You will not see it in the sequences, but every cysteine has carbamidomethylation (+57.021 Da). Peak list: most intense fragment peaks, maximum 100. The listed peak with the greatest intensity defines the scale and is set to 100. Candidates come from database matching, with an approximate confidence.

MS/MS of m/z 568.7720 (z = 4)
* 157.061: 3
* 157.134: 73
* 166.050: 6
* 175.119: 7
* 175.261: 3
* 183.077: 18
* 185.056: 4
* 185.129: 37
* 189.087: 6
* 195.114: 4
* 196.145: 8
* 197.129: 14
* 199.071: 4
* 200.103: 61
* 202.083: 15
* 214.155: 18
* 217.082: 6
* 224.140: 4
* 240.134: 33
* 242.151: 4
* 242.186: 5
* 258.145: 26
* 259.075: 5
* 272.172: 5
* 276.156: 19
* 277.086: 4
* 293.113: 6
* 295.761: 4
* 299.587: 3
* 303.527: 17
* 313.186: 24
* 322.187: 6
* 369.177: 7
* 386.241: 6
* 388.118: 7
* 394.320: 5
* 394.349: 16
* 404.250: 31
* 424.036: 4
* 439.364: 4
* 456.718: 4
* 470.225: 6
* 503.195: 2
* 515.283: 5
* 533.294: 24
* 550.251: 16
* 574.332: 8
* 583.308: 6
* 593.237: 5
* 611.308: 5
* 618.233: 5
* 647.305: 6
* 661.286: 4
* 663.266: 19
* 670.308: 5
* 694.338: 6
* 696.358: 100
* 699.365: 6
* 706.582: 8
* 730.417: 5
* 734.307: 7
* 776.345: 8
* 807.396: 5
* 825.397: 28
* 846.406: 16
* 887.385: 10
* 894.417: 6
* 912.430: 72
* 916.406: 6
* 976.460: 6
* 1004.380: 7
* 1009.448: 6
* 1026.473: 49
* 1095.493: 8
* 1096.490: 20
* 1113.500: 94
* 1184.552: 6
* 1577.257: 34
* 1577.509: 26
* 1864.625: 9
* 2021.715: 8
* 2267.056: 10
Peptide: IAQIKEEM[+15.9949]EASNSEYEKEK, 0.99
Mods: oxidation on M8
Chemical formula: C95H154N24O38S
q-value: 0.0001
Precursor neutral mass: 2271.059 Da
Residues whose order the peaks leave open: I1-A2, I4-E9, E18-K19
Assignments: [(696.36, "y5"), (1113.50, "y9"), (157.13, "a2"), (912.43, "y7"), (200.10, "int(AQ)"), (1026.47, "y8"), (185.13, "b2"), (404.25, "y3"), (825.40, "y6"), (258.15, "y2-18"), (533.29, "y4"), (313.19, "b3"), (1096.49, "y9-17"), (276.16, "y2"), (214.16, "int(QI-28)"), (550.25, "int(EYEK)"), (202.08, "int(SN)"), (1095.49, "y9-18"), (386.24, "y3-18"), (189.09, "int(SE-28)"), (217.08, "int(SE)"), (894.42, "y7-18"), (1009.45, "y8-17"), (293.11, "int(EY)"), (1184.55, "y10"), (807.40, "y6-18"), (242.19, "int(IK)"), (515.28, "y4-18"), (259.08, "int(EM[+15.9949]-18)"), (242.15, "int(QI)"), (456.72, "y7^2+"), (277.09, "int(EM[+15.9949])"), (199.07, "int(SE-18)")]

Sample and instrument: Taxon: Schistosoma mansoni. Experimental condition: material: esophageal fragment; time: adult, 45 days after mouse infection. Proteolytic enzyme: trypsin.